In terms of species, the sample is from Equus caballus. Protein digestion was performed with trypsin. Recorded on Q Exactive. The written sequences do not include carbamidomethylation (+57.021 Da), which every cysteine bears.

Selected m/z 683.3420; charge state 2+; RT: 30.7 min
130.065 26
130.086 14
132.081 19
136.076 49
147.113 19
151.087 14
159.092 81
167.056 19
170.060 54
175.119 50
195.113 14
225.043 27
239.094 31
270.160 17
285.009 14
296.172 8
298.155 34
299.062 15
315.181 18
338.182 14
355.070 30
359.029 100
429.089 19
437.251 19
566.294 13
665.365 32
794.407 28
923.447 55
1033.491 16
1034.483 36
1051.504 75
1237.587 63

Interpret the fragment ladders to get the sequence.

Precursor m/z = 683.3420, charge = 2+, neutral mass = 1364.669 Da.

The y series goes from the C-terminus, and its starting value is water plus a proton (19.018):
y1 175.119: +156.101 = R
y2 338.182: +163.063 = Y
y3 437.251: +99.069 = V
y4 566.294: +129.043 = E
y5 665.365: +99.071 = V
y6 794.407: +129.042 = E
y7 923.447: +129.040 = E
y8 1051.504: +128.057 = Q
y9 1237.587: +186.083 = W
MH+ exceeds the last y ion by 128.09, corresponding to K

Match = KWQEEVEVYR, mass (calc.) = 1364.672 Da.

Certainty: 99%
Marked peaks: Imm-Y 136.076, Imm-W 159.092, y1 175.119, b2-NH3 298.155, b2 315.181, y2 338.182, y3 437.251, y4 566.294, y5 665.365, y6 794.407, y7 923.447, y8-H2O 1033.491, y8-NH3 1034.483, y8 1051.504, y9 1237.587